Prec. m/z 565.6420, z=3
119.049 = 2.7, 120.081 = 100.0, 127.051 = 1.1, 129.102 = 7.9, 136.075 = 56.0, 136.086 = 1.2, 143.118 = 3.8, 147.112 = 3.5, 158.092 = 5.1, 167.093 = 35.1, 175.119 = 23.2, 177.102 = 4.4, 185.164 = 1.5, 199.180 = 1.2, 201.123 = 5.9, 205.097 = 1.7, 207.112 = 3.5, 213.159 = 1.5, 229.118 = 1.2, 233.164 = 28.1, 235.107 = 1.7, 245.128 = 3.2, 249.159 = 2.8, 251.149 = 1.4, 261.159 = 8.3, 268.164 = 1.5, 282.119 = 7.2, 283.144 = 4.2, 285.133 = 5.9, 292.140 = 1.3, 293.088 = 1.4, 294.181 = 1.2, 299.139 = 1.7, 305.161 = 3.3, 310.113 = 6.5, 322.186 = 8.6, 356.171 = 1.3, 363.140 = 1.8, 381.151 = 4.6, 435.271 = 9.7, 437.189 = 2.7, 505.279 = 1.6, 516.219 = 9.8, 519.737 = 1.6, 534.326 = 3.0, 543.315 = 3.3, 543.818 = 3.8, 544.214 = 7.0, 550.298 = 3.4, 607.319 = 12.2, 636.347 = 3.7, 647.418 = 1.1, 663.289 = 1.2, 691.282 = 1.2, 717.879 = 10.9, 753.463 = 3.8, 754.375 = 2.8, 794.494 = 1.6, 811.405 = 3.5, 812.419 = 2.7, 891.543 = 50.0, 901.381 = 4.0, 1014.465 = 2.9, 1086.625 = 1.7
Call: LFYADH[Carbamidomethyl]PFIFLVR
Chance of being right: 90%
Matched intensity: 66%; Bonds covered: 7 of 12; Stretches of unproven order: L1-F2, A4-D5, I9-V12
Matched peaks: 120.081 is imm(F), 136.075 is imm(Y), 158.092 is y1-NH3+, 175.119 is y1+, 185.164 is int LV-CO, 207.112 is int YA-CO, 213.159 is int LV, 233.164 is a2+, 235.107 is int YA, 245.128 is int PF, 261.159 is b2+, 282.119 is int DH[Carbamidomethyl]-CO, 292.140 is int H[Carbamidomethyl]P, 310.113 is int DH[Carbamidomethyl], 381.151 is int ADH[Carbamidomethyl], 505.279 is int PFIF, 543.315 is y8++, 543.818 is y8++ isotope, 544.214 is int YADH[Carbamidomethyl], 636.347 is y10++, 647.418 is y5+, 717.879 is y11++, 794.494 is y6+, 891.543 is y7+

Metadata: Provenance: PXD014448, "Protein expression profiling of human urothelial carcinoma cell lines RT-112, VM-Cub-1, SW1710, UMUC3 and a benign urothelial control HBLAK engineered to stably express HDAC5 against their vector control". Source species: Homo sapiens. The sample: strain: SW1710; material: cultured cells; genotype: HDAC5 overexpression (lentiviral); health: urothelial carcinoma; medium: DMEM GlutaMAX with 10% fetal calf serum. Digestion of the proteins employed trypsin. The peptide ions were fragmented by HCD; the mass spectrometer was Q Exactive.